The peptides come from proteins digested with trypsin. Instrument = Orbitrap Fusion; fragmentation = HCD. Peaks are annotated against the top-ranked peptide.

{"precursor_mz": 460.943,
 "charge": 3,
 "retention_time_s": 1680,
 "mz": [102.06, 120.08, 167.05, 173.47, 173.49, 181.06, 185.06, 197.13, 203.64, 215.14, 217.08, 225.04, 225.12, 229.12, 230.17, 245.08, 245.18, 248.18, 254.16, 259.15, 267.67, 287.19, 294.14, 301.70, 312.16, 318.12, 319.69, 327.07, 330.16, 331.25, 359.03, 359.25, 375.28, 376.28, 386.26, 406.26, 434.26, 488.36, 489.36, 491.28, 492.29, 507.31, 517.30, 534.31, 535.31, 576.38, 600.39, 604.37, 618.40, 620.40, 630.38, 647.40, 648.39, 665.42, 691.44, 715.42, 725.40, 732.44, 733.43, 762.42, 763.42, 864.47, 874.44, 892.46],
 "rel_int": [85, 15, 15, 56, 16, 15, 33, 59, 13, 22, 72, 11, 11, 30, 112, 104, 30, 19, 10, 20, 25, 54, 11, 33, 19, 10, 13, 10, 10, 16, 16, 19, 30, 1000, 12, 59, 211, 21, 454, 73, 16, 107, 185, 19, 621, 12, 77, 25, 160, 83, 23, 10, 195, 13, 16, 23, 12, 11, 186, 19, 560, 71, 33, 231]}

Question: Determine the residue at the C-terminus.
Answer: Lysine (K)

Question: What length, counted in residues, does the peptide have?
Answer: 8 residues long.

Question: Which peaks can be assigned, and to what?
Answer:
y1: 376.28
y2: 489.36
y2++: 245.18
y3: 618.40
y4: 733.43
b1: 287.19
b2: 434.26
b3: 535.31
b4: 648.39
b5: 763.42
b6: 892.46
y1-NH3: 359.25
y3-H2O: 600.39
y4-H2O: 715.42
b3-H2O: 517.30
b4-H2O: 630.38
b6-H2O: 874.44
a2: 406.26
a3: 507.31
a4: 620.40
a6: 864.47
int TL-H2O: 197.13
int TL: 215.14
int DE-CO: 217.08
int LD: 229.12
int DE: 245.08
int TLD-H2O: 312.16
int TLD: 330.16
Imm-E: 102.06
Imm-F: 120.08
intact tag: 230.17

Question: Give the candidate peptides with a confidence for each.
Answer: [TMT6plex]-GFTLDELK[TMT6plex] [99%]

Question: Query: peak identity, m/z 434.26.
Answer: m/z 434.26 represents b2, namely the first 2 residues (GF), charge 1+.

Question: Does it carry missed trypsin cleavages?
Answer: Count: 0.

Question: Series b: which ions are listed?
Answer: b1, b2, b3, b4, b5 and b6.

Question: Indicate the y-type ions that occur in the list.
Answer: y1, y2, y3 and y4.